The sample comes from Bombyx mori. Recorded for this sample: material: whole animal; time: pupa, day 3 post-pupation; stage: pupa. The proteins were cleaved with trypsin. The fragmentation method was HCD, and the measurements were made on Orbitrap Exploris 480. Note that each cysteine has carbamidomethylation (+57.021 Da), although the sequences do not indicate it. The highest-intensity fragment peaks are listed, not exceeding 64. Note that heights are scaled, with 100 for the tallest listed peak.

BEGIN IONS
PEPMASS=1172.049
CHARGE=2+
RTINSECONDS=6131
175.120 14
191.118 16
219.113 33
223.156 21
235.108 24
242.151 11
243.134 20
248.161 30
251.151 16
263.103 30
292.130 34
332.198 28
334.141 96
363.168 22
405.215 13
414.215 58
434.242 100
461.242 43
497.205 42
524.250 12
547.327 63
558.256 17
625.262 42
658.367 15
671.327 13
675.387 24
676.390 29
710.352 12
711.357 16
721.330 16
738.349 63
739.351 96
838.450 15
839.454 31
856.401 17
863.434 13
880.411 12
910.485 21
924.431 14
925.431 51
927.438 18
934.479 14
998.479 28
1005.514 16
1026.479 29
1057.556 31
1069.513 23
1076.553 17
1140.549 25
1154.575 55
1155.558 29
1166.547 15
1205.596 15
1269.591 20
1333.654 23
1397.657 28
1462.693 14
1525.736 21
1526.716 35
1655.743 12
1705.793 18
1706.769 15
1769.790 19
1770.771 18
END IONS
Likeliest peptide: AFIEINEEGAEAAAANAFTM[Oxidation]TR [0.99]
Molecular formula: C100H155N27O36S; Monoisotopic mass: 2342.0849 Da; Matched intensity: 30%; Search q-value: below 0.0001; Neutral mass: 2342.083 Da
Assigned peaks:
- 461.242: b4
- 497.205: internal FTM[Oxidation]T
- 1526.716: y15
- 219.113: b2
- 332.198: b3
- 1397.657: y14
- 998.479: y9
- 1140.549: y11
- 1069.513: y10
- 1333.654: y14-64
- 1269.591: y12
- 1769.790: y17
- 927.438: y8
- 1705.793: y17-64
- 856.401: y7
- 1076.553: y11-64
- 191.118: a2
- 1005.514: y10-64
- 1205.596: y12-64
- 934.479: y9-64
- 175.120: y1
- 1462.693: y15-64
- 671.327: y5
- 524.250: y4
- 1655.743: y16